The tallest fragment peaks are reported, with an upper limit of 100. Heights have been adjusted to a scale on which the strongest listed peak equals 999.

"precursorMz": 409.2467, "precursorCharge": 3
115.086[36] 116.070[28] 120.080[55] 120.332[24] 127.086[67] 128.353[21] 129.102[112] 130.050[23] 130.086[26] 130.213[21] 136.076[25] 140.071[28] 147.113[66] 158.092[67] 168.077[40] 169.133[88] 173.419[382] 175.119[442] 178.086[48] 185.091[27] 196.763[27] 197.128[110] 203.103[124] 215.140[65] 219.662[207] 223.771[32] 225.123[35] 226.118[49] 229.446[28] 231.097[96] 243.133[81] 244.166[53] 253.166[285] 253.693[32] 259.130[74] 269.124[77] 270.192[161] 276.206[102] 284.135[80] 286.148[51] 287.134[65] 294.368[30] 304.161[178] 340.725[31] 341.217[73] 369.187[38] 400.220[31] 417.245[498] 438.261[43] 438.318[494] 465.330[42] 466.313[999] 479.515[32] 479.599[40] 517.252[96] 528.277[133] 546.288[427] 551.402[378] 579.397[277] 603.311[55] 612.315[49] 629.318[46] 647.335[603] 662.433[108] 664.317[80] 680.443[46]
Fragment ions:
175.119 → y(1)
304.161 → y(2)
417.245 → y(3)
546.288 → y(4)
647.335 → y(5)
270.192 → b(2)
466.313 → b(4)
579.397 → b(5)
680.443 → b(6)
340.725 → b(6)^2
158.092 → y(1)-17
286.148 → y(2)-18
287.134 → y(2)-17
400.220 → y(3)-17
528.277 → y(4)-18
629.318 → y(5)-18
253.166 → b(2)-17
127.086 → b(2)-17^2
662.433 → b(6)-18
438.318 → a(4)
551.402 → a(5)
169.133 → PV-28 internal
197.128 → PV internal
203.103 → TE-28 internal
215.140 → IT internal
225.123 → EL-18 internal
231.097 → TE internal
243.133 → EL internal
Call: LRPVITELER (0.99)
Molecular formula: C54H96N16O16; Calculated monoisotopic mass: 1224.7190 Da; Precursor mass error: -0.6 ppm

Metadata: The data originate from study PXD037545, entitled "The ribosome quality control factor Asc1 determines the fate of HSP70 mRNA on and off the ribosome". Source organism: Saccharomyces cerevisiae. Experimental condition: strain: BY4741; material: cell lysate; genotype: Asc1-3xFLAG tagged; treatment: heat shock 42°C; time: 1 h; medium: YPD; extract: anti-FLAG immunoprecipitation. Digestion was done with trypsin. Spectra from Orbitrap Fusion.